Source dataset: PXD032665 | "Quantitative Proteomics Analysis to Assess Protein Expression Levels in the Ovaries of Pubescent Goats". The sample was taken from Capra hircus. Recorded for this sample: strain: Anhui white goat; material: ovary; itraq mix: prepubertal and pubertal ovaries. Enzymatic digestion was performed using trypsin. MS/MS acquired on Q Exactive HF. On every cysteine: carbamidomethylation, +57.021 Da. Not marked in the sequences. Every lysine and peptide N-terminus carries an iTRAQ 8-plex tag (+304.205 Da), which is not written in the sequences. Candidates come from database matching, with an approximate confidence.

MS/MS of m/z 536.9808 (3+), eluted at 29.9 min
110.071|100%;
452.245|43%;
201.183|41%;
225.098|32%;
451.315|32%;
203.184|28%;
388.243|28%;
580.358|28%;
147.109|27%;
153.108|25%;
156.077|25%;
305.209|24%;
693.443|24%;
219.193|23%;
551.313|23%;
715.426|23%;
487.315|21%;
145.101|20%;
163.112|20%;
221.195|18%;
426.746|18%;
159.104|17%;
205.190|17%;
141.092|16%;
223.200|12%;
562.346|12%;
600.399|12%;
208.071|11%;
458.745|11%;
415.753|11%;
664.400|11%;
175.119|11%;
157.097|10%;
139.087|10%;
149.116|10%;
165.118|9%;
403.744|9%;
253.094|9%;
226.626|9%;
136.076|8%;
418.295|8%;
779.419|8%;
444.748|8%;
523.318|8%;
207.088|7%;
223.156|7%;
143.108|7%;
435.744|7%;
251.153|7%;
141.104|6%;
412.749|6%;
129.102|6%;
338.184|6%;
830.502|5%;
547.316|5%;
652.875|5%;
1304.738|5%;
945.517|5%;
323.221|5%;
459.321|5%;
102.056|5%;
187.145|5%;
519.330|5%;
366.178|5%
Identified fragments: y1 = 451.32; y2 = 580.36; y3 = 693.44; y4 = 830.50; y4 2+ = 415.75; y5 = 945.52; b1 = 452.25; b2 = 551.31; b3 = 664.40; b4 = 779.42; b5 2+ = 458.75; y2-H2O = 562.35; b2-CH4SO = 487.32; b3-CH4SO = 600.40; b4-CH4SO = 715.43; a2 = 523.32; internal-IN[Deamidated]H = 366.18; imm E = 102.06; imm H = 110.07; intact tag = 305.21
Proposed sequence: M[Oxidation]VIN[Deamidated]HLEK
Chance of being right: 0.98
Mods: oxidation on M1 and deamidation on N4
Share of listed intensity explained: 42%
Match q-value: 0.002
Protein match: T-complex protein 1 subunit theta (CCT8, A0A452F2N4)
Residues: 55-62
Species: Capra hircus
Neutral mass: 1607.921 Da